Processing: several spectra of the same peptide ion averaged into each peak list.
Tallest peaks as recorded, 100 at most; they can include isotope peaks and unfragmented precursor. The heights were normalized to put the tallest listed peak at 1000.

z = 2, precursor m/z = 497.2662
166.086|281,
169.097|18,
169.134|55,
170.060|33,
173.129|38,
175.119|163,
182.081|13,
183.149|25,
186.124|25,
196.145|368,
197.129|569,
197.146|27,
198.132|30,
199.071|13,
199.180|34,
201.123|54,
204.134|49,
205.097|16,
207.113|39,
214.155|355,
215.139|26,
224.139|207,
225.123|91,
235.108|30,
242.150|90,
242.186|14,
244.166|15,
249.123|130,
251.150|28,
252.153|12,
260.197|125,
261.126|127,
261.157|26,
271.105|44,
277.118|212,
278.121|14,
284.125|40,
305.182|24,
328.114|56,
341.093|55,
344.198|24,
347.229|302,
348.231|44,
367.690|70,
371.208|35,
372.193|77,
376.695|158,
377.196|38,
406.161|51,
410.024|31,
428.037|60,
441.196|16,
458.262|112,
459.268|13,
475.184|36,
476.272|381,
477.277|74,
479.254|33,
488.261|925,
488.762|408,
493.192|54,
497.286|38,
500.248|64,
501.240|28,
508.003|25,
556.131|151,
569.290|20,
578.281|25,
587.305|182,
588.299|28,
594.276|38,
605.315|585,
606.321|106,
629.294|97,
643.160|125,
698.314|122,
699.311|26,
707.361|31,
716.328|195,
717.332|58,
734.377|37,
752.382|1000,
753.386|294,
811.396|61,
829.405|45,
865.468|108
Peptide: QLFEESLK
Estimated probability: 0.99
Lower-ranked matches: -
Theoretical neutral mass: 992.5179 Da
Annotation:
173.129 internal SL-CO
201.123 internal SL
214.155 a2
224.139 b2-H2O
225.123 b2-NH3
242.150 b2
242.186 y2-H2O
249.123 internal FE-CO
260.197 y2
261.157 internal LF
277.118 internal FE
278.121 internal FE isotope
347.229 y3
348.231 y3 isotope
367.690 y6-H2O++
371.208 b3-H2O
372.193 b3-NH3
376.695 y6++
377.196 y6++ isotope
406.161 internal FEE
458.262 y4-H2O
459.268 y4-H2O isotope
476.272 y4
477.277 y4 isotope
488.261 precursor-H2O++
488.762 precursor-H2O++ isotope
493.192 internal FEES
500.248 b4-H2O
501.240 b4-NH3
587.305 y5-H2O
588.299 y5-H2O isotope
605.315 y5
606.321 y5 isotope
629.294 b5-H2O
716.328 b6-H2O
717.332 b6-H2O isotope
734.377 y6-H2O
752.382 y6
753.386 y6 isotope
829.405 b7-H2O
865.468 y7

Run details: Derived from Escherichia coli. Frag. method: HCD.